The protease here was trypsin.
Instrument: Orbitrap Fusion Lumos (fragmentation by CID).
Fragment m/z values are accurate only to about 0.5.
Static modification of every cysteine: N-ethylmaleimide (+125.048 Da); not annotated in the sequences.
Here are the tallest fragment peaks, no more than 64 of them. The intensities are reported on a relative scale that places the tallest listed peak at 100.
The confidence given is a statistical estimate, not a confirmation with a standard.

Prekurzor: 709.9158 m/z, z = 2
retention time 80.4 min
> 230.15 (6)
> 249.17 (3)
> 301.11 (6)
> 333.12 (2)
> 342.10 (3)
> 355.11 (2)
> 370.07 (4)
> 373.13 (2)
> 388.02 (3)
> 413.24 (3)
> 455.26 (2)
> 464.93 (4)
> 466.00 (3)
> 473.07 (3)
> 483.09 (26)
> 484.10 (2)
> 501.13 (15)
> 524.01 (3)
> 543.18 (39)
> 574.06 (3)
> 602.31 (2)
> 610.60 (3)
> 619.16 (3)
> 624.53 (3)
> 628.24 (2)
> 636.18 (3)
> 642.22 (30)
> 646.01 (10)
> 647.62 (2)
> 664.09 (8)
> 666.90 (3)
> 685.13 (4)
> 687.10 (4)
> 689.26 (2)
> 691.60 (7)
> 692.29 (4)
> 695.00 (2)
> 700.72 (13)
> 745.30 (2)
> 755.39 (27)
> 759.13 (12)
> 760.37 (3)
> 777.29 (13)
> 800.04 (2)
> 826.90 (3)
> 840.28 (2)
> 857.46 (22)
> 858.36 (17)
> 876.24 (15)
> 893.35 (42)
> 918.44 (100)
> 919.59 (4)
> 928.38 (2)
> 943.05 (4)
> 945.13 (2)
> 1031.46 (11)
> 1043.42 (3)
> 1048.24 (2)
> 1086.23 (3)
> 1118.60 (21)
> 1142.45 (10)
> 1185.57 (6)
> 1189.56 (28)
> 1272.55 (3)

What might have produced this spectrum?
TQASIYIVPIVSK
Estimated probability: 99%

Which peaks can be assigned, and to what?
y8 (918.44); y5 (543.18); y6 (642.22); y11 (1189.56); y7 (755.39); b5-H2O (483.09); y10 (1118.60); b5 (501.13); b8 (876.24); precursor-H2O^2+ (700.72); b7 (777.29); y9 (1031.46); b6 (664.09); b3 (301.11); b11 (1185.57); b4-H2O (370.07); y8 isotope (919.59); a5 (473.07); b12 (1272.55); b4 (388.02); a6 (636.18); y3 (333.12)